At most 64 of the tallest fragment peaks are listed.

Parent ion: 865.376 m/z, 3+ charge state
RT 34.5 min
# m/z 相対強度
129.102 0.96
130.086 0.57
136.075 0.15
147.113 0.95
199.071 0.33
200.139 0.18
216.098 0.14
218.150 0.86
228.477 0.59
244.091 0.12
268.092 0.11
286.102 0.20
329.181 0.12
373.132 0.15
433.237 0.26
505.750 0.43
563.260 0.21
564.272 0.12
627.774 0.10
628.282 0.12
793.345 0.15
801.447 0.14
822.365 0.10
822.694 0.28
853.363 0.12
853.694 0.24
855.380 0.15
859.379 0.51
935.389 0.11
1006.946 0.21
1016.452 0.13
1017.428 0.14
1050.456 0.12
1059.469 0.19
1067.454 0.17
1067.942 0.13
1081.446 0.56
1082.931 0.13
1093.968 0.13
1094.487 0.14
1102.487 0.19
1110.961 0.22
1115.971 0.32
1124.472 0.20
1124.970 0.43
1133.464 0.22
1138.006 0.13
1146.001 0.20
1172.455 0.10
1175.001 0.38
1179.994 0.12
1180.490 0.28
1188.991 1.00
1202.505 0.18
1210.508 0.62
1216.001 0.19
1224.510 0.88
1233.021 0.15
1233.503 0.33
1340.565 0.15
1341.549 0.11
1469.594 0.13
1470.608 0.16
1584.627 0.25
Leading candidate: (ac)-SSSSSSPRETYEEDREYESQAK
Posterior probability: 99%
Mods: acetylation on the N-terminus | Elemental formula: C105H160N30O47 | Calculated monoisotopic mass: 2593.1052 Da | Cleavages seen: 12 of 21 | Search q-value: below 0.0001 | Source protein: Heterogeneous nuclear ribonucleoprotein L-like (HNRNPLL, Q8WVV9) | Position in protein: 2-23 | Organism: Homo sapiens | Neutral mass: 2593.106 Da
Annotation: [(147.113, "y1"), (218.150, "y2"), (433.237, "y4"), (505.750, "y8++"), (563.260, "y9++"), (627.774, "y10++"), (1102.487, "y18++"), (1146.001, "y19++"), (793.345, "y20+++"), (1233.021, "y21++"), (822.365, "y21+++"), (1340.565, "b12"), (1469.594, "b13"), (1584.627, "b14"), (935.389, "b16++"), (1081.446, "b18++"), (1124.970, "b19++"), (1188.991, "b20++"), (1224.510, "b21++"), (129.102, "y1-H2O"), (130.086, "y1-NH3"), (200.139, "y2-H2O"), (329.181, "y3-NH3"), (1006.946, "y16-NH3++"), (1050.456, "y17-NH3++"), (1093.968, "y18-NH3++"), (199.071, "b2-H2O"), (286.102, "b3-H2O"), (373.132, "b4-H2O"), (1115.971, "b19-H2O++"), (1179.994, "b20-H2O++"), (1180.490, "b20-NH3++"), (1216.001, "b21-NH3++"), (859.379, "p-H2O+++"), (216.098, "int SQ"), (136.075, "imm. Y"), (628.282, "y10++ isotope"), (822.694, "y21+++ isotope"), (1470.608, "b13 isotope")]

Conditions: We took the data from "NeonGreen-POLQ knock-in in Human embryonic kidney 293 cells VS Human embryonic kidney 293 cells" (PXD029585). In terms of species, the sample is from Homo sapiens. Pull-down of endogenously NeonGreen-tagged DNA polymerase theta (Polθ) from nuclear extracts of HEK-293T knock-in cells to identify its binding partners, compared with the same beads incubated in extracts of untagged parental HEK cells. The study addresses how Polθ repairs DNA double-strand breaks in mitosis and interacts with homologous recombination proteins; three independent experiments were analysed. The digestion used trypsin. Spectra were acquired by HCD fragmentation; the instrument was Orbitrap Exploris 480.